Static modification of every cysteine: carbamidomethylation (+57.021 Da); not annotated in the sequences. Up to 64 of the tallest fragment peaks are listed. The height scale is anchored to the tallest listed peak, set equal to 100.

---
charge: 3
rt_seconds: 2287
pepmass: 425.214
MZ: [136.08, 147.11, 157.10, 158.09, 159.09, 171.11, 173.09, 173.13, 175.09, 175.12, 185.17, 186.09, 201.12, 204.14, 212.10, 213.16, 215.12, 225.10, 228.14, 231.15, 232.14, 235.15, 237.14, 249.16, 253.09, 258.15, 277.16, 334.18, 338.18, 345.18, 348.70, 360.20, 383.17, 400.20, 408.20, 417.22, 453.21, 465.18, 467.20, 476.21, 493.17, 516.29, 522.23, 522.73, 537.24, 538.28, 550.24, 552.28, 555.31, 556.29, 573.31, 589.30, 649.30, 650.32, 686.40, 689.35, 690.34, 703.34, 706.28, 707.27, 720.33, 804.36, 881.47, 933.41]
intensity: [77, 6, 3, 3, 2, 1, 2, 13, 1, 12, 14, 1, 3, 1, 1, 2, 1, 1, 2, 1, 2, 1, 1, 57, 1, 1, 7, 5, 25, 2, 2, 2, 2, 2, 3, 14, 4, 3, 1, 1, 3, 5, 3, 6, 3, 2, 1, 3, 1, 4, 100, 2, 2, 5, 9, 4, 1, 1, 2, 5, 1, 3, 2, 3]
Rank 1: LVQEDHVDYR - firm
Modified residues: none; Elemental formula: C55H84N16O19; Calculated monoisotopic mass: 1272.6099 Da; Intensity explained: 35%; Bond coverage: 8 of 9; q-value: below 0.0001; From protein: Isoleucine--tRNA ligase, cytoplasmic (A0A8R2ANA7); Observed mass: 1272.620 Da
Explained peaks: 136.08 -> Y immonium, 338.18 -> y2, 185.17 -> a2, 175.12 -> y1, 522.73 -> y8-NH3^2, 453.21 -> y3, 689.35 -> y5, 552.28 -> y4, 522.23 -> y8-H2O^2, 804.36 -> y6, 933.41 -> y7, 158.09 -> y1-NH3, 213.16 -> b2, 345.18 -> y5^2

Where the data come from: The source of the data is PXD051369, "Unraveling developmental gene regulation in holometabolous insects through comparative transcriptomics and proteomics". Sample from Bombyx mori. Experimental condition: material: whole animal; time: egg, freshly laid (white); stage: egg. Proteolysis: trypsin. Instrument = Orbitrap Exploris 480; fragmentation = HCD.